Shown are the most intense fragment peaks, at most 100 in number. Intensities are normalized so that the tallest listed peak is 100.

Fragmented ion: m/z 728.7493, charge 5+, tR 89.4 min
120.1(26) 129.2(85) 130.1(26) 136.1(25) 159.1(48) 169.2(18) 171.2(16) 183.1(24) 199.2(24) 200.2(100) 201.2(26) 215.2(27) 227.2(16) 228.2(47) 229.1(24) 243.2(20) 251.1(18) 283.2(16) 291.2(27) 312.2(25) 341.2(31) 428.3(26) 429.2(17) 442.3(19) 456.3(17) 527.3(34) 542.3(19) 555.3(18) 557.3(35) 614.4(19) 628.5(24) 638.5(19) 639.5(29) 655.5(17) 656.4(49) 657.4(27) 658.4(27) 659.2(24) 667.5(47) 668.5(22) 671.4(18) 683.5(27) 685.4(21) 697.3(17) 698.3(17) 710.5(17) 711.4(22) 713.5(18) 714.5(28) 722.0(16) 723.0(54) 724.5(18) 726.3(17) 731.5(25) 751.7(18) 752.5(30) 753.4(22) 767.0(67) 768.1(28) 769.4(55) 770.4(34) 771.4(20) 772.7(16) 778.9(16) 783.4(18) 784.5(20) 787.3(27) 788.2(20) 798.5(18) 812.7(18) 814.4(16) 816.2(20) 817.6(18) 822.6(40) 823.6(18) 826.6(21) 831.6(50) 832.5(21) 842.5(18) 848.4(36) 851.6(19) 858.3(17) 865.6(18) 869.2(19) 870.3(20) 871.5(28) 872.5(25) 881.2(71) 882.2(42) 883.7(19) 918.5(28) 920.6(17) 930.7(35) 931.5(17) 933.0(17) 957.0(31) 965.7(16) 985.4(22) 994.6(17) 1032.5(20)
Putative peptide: NLLTDVLLESPVDGWQVVEAQGEDNMETEHGSK
P(correct): 0.99
Runners-up: none in contention
Molecular formula: C155H243N41O58S
Precursor error: +1.5 ppm
Intensity explained: 37%
Protein match: Condensin-2 complex subunit G2 (NCAPG2, Q86XI2)
Taxon: Homo sapiens
Measured neutral mass: 3638.710 Da
Residues whose order the peaks leave open: N1-L2, D5-V6, L8-S10, P11-Q16, V18-E19, A20-Q21, G22-D24, T28-E29, G31-K33
Marked peaks:
* 291.2 = y3
* 428.3 = y4
* 658.4 = y6
* 787.3 = y7
* 918.5 = y8
* 1032.5 = y9
* 667.5 = y12(2+)
* 767.0 = y14(2+)
* 881.2 = y16(2+)
* 930.7 = y17(2+)
* 848.4 = y23(3+)
* 228.2 = b2
* 341.2 = b3
* 442.3 = b4
* 656.4 = b6
* 769.4 = b7
* 129.2 = y1-H2O
* 865.6 = b8-NH3
* 200.2 = a2
* 557.3 = y5 or b5
* 994.6 = y18(2+) or b9-NH3
* 159.1 = W immonium
* 657.4 = b6+i
* 770.4 = b7+i

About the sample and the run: The material is from Homo sapiens. Recorded for this sample: extract: on-bead tryptic digest of immunoprecipitate; method: Orbitrap Fusion. The sample was digested using trypsin. Peptides were fragmented with HCD. MS2 resolution: low (0.5 m/z tolerance).